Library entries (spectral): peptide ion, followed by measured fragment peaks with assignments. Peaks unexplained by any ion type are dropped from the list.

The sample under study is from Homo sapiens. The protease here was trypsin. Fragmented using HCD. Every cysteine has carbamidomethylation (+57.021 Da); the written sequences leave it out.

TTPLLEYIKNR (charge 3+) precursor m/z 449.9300
136.077, 23 <imm. Y>
175.109, 81 <a2>
175.121, 11 <y1>
203.104, 50 <b2>
289.165, 15 <y2>
324.231, 14 <internal PLL>
347.209, 19 <y5^2+>
382.563, 98 <y9^3+>
402.723, 6 <y6-18^2+>
411.729, 13 <y6^2+>
417.261, 55 <y3>
453.274, 19 <internal PLLE>
468.272, 80 <y7^2+>
524.816, 71 <y8^2+>
530.348, 34 <y4>
534.300, 5 <internal EYIK>
573.343, 100 <y9^2+>
693.408, 57 <y5>
822.455, 68 <y6>
935.539, 74 <y7>
1048.623, 24 <y8>
Conf.: high